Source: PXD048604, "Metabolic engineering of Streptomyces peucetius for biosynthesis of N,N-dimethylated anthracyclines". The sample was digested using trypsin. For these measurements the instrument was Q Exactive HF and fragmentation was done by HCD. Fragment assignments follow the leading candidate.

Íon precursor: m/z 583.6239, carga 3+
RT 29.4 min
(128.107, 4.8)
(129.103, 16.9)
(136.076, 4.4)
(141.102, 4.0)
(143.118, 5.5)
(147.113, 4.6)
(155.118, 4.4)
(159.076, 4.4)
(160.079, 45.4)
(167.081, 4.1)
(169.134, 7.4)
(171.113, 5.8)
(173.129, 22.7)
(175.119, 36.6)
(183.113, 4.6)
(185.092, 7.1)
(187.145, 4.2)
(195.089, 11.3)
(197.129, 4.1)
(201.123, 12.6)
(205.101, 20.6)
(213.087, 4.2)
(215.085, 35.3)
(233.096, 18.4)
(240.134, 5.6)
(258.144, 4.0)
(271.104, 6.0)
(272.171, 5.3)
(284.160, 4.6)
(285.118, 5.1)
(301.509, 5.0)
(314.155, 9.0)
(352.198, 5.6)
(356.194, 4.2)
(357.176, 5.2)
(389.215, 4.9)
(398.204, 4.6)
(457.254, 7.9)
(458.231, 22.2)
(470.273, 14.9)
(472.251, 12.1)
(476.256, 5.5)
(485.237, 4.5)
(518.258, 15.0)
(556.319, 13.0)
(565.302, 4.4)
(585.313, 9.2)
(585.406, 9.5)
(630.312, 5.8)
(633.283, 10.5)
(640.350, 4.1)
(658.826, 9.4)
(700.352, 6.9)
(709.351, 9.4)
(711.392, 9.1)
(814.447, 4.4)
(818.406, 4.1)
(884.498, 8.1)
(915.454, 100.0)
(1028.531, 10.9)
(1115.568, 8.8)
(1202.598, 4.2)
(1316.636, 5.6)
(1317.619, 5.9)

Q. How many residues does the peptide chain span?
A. 16 residues long.

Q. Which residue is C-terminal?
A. R (arginine).

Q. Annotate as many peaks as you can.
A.
y1 175.119
y3 389.215
y4 518.258
y5 633.283
y6 818.406
y7 915.454
y7++ 458.231
y8 1028.531
y9 1115.568
y10 1202.598
y11++ 630.312
y12 1316.636
y12++ 658.826
y13++ 709.351
b2 233.096
y13-H2O++ 700.352
b2-H2O 215.085
b3-H2O 314.155
a2 205.101
int(TG) 159.076
int(TV-CO) 173.129
int(TV-H2O) 183.113
int(TV) 201.123
int(VTG-H2O) 240.134
int(VTG) 258.144
int(PK[Carbamidomethyl]D) 398.204

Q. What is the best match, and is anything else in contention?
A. MTVTGGSSLPK[Carbamidomethyl]DEVDR, strong

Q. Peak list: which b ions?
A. b2.

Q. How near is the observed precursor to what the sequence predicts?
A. Theory gives m/z 583.6210; the error is then +5.0 ppm.

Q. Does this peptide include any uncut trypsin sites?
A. None were missed.